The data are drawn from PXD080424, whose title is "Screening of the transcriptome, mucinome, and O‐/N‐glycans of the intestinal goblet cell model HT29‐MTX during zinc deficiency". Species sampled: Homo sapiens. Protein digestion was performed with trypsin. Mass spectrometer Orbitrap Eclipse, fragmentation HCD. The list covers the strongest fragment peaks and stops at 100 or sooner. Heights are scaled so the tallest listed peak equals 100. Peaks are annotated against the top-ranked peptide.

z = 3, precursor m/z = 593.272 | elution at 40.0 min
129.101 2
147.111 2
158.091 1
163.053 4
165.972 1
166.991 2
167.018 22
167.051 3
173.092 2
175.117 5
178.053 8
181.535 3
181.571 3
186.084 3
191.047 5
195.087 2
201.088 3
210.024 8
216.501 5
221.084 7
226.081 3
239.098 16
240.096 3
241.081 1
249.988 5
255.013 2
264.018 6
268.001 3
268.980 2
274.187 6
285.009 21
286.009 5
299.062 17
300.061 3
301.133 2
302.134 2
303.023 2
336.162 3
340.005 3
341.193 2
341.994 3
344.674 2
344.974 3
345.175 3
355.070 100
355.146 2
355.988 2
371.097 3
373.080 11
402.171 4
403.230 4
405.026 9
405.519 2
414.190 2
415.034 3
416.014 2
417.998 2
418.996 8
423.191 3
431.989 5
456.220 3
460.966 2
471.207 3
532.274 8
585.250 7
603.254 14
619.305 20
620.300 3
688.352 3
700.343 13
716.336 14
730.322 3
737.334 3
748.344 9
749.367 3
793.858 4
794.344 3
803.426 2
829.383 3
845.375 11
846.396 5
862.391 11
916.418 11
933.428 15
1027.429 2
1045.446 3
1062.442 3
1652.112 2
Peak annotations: y1+ 175.117 | y2+ 274.187 | y3+ 403.230 | y4+ 532.274 | y5+ 619.305 | y6+ 748.344 | y7+ 862.391 | y8+ 933.428 | b3+ 402.171 | b5+ 603.254 | b5++ 302.134 | b6+ 716.336 | b7+ 845.375 | b7++ 423.191 | b8+ 916.418 | y1-NH3+ 158.091 | y9-NH3+ 1045.446 | b5-H2O+ 585.250 | b7-H2O++ 414.190
Peptide: THYSNIEANESEEVR (confident)
Modified residues: none
Molecular formula: C73H112N22O30
Calculated monoisotopic mass: 1776.7915 Da
Intensity explained: 27%
Backbone bonds with an ion: 11 of 14
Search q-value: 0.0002
Protein match: Calpain small subunit 1 (CAPNS1, P04632)
Residues whose order the peaks leave open: T1-Y3, S4-N5